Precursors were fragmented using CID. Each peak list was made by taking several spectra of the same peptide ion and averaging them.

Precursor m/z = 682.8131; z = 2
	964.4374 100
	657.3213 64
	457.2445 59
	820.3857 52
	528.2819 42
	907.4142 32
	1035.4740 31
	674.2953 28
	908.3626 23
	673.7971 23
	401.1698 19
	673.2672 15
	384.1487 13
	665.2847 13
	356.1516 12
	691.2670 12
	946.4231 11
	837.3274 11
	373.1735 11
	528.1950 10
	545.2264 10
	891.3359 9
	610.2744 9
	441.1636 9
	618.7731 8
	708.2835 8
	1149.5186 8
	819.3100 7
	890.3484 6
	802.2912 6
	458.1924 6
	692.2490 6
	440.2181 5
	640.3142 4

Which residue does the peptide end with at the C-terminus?
That is arginine (R).

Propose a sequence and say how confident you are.
AGSNAGSYEAPQGR - 99%

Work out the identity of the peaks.
457.24 is y4 | 528.28 is y5 | 657.32 is y6 | 820.39 is y7 | 907.41 is y8 | 964.44 is y9 | 1035.47 is y10 | 1149.52 is y11 | 618.77 is y12++ | 401.17 is b5 | 458.19 is b6 | 545.23 is b7 | 708.28 is b8 | 837.33 is b9 | 908.36 is b10 | 440.22 is y4-NH3 | 946.42 is y9-H2O | 384.15 is b5-NH3 | 441.16 is b6-NH3 | 528.20 is b7-NH3 | 691.27 is b8-NH3 | 819.31 is b9-H2O | 890.35 is b10-H2O | 891.34 is b10-NH3 | 373.17 is a5 | 673.80 is prec-H2O++ | 674.30 is prec-NH3++